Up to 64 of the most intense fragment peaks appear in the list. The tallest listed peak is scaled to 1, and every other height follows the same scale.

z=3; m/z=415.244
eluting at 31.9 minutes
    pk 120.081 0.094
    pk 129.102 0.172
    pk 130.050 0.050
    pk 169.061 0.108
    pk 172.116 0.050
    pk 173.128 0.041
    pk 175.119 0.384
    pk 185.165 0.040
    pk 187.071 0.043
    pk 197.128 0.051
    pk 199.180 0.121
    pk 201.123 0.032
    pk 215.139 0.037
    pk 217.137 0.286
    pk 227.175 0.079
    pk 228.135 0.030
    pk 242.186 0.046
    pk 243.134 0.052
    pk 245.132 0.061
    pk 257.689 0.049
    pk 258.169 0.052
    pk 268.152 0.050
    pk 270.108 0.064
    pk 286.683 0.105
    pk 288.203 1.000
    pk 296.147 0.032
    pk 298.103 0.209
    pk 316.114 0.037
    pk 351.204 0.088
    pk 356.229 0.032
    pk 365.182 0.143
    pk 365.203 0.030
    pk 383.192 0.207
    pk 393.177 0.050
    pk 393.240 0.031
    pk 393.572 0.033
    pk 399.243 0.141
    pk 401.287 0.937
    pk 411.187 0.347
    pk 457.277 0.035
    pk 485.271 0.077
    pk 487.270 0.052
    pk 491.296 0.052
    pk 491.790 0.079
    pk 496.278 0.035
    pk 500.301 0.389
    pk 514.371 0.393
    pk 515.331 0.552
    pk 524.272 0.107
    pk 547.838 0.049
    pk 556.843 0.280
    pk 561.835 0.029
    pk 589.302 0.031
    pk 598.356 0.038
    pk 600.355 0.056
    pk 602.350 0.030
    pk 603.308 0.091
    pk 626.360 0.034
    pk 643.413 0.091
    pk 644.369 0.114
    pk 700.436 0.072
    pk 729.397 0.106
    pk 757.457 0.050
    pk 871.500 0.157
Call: MIKNLEVQLR
Certainty: 0.99
Matched intensity: 48%
Interpreted peaks:
175.119: y1
215.139: internal LE-CO
217.137: a2
228.135: internal NL
242.186: internal IK
243.134: internal LE
245.132: b2
258.169: y4++
288.203: y2
356.229: internal IKN
365.203: b6++
485.271: internal KNLE
487.270: b4
491.296: y8-H2O++
491.790: y8-NH3++
500.301: y8++
515.331: y4
547.838: y9-H2O++
556.843: y9++
600.355: b5
626.360: y5-H2O
644.369: y5
729.397: b6
757.457: y6
871.500: y7

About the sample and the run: Recorded for this sample: run type: standard. Fragmentation: HCD. These are synthetic peptides, not a digest.